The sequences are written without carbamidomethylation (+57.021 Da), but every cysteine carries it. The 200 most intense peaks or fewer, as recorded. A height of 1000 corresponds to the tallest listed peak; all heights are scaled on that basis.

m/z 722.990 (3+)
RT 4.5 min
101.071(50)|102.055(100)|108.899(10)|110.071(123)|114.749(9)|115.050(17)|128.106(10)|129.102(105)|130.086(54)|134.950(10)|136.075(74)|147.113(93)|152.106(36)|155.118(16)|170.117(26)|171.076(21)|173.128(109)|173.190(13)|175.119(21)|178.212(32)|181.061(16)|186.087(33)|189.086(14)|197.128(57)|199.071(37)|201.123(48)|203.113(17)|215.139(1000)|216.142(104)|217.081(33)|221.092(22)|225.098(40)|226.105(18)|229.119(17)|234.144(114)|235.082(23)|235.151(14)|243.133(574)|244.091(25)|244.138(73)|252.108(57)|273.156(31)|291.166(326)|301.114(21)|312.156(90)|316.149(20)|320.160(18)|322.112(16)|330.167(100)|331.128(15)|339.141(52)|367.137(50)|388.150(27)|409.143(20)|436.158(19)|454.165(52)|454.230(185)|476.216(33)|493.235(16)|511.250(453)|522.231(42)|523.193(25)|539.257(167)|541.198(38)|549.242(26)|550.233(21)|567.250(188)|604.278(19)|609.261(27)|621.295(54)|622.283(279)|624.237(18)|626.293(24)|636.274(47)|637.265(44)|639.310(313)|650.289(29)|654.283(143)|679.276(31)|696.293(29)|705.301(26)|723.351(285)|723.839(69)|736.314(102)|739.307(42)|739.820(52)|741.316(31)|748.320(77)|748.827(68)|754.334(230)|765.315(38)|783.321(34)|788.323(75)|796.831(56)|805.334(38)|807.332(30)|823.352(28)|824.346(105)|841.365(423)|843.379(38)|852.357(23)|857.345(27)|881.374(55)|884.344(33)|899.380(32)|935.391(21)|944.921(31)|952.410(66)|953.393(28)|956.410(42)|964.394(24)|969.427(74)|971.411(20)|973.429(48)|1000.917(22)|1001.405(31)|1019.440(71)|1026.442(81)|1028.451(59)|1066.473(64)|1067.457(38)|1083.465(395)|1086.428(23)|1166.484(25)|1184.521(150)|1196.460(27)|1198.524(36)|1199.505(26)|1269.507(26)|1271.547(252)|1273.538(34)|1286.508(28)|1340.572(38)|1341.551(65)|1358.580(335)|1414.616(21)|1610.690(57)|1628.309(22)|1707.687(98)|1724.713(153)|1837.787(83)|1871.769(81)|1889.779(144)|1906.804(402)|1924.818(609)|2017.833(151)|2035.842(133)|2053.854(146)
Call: LESIDNHSSTGGQSDQGYGSK
Estimated probability: 99%
Molecular formula: C87H135N27O38; Theoretical neutral mass: 2165.9461 Da; Bonds covered: 20 of 20; Order not shown by the fragments: none
Identified fragments: immonium Q at 101.071, immonium E at 102.055, immonium H at 110.071, int. GG at 115.050, y1-H2O at 129.102, y1-NH3 at 130.086, immonium Y at 136.075, y1 at 147.113, int. ST-H2O at 171.076, int. SI-CO at 173.128, int. GQ at 186.087, int. ST at 189.086, int. ES-H2O at 199.071, int. SI at 201.123, a2 at 215.139, a2 M+1 at 216.142, int. ES at 217.081, int. GY at 221.092, int. HS at 225.098, int. ID at 229.119, y2 at 234.144, b2 at 243.133, int. DQ at 244.091, b2 M+1 at 244.138, int. NH at 252.108, y3-H2O at 273.156, y3 at 291.166, int. DQG at 301.114, b3-H2O at 312.156, int. SID at 316.149, y6^2 at 320.160, b3 at 330.167, int. NHS at 339.141, int. DNH at 367.137, int. DNHS at 454.165, y4 at 454.230, y9-H2O^2 at 476.216, y5-H2O at 493.235, y5 at 511.250, y6-H2O at 621.295, y6-NH3 at 622.283, y13^2 at 636.274, y6 at 639.310, y7-H2O at 736.314, y15-H2O^2 at 739.307, y15-NH3^2 at 739.820, y15^2 at 748.320, y15^2 M+1 at 748.827, y7 at 754.334, y16-NH3^2 at 796.831, y16^2 at 805.334, y8-H2O at 823.352, y8-NH3 at 824.346, y8 at 841.365, y9-NH3 at 952.410, y9 at 969.427, y10 at 1026.442, b10-H2O at 1066.473, b10-NH3 at 1067.457, y11 at 1083.465, y12 at 1184.521, b12 at 1198.524, y13 at 1271.547, y14-H2O at 1340.572, y14-NH3 at 1341.551, y14 at 1358.580, y17-NH3 at 1707.687, y17 at 1724.713, y18 at 1837.787, y19-H2O at 1906.804, y19 at 1924.818, y20-H2O at 2035.842, y20 at 2053.854

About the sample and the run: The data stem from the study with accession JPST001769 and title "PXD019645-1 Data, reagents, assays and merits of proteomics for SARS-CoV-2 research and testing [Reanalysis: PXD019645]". Enzymatic digestion was performed using trypsin. The instrument was Orbitrap Fusion Lumos.